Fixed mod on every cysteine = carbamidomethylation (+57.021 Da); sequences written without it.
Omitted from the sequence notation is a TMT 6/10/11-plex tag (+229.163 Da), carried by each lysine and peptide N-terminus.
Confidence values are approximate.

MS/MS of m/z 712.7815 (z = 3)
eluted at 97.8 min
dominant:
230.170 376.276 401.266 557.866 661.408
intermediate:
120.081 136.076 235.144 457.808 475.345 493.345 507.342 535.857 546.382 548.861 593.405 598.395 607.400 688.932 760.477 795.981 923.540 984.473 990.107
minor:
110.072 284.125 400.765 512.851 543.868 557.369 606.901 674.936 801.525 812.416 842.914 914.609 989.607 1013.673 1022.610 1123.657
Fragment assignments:
- y1 +K, 376.276
- y2 +V, 475.345
- y3 +A, 546.382
- y4 +D, 661.408
- y5 +V, 760.477
- y6 +Y, 923.540
- y7 +V, 1022.610
- y8 +T, 1123.657
- b3 +VKD, 801.525
- b3++, 401.266
- b4 +L, 914.609
- b4++, 457.808
- b5 +V, 1013.673
- b5++, 507.342
- b6++ +T, 557.866
- b7++ +V, 607.400
- b8++ +Y, 688.932
- b10++ +VD, 795.981
- b6-H2O++, 548.861
- b7-H2O++, 598.395
- Y immonium, 136.076
- intact tag, 230.170
Best hit: VKDLVTVYVDAVK [99%]
Modified residues: only the fixed ones
Calculated mass: 2135.3174 Da
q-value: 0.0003
Organism: Felis catus

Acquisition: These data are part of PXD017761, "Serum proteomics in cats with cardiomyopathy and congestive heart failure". The sample under study is from Felis catus. Conditions of this sample: material: serum. The protease used was trypsin. The peptides were measured on Q Exactive.